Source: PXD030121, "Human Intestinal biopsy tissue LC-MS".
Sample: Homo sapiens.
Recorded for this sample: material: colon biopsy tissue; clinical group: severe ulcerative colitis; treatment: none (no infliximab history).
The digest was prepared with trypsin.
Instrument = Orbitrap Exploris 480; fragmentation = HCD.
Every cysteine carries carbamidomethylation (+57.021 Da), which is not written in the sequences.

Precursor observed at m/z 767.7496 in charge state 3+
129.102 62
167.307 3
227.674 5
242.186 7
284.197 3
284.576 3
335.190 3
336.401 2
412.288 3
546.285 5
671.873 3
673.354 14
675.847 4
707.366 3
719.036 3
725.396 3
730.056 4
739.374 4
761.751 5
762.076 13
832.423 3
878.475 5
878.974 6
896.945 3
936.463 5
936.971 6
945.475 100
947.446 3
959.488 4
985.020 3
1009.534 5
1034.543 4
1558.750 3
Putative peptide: LGIKPESVQPHRPTTNPNTSK
Probability: 90%
Alternative assignments: -
PTMs: none | Formula: C99H165N31O32 | Theoretical neutral mass: 2300.2237 Da | Matched intensity: 78% | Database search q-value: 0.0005 | Protein: Cysteine and glycine-rich protein 2 (CSRP2, Q16527) | Taxon: Homo sapiens | Measured neutral mass: 2300.227 Da | Order not shown by the fragments: L1-I3, S7-V8, Q9-R12, P13-N16, P17-N18, S20-K21
Interpreted peaks: y1-H2O+ (129.102) | int IK (242.186) | b3+ (284.197) | y3+ (335.190) | b4+ (412.288) | y5+ (546.285) | b12++ (671.873) | y13++ (739.374) | p-NH3+++ (762.076) | y15++ (832.423) | b16++ (878.475) | b16++ M+1 (878.974) | y16++ (896.945) | y17-H2O++ (936.463) | y17-H2O++ M+1 (936.971) | y17++ (945.475) | b19++ (1034.543)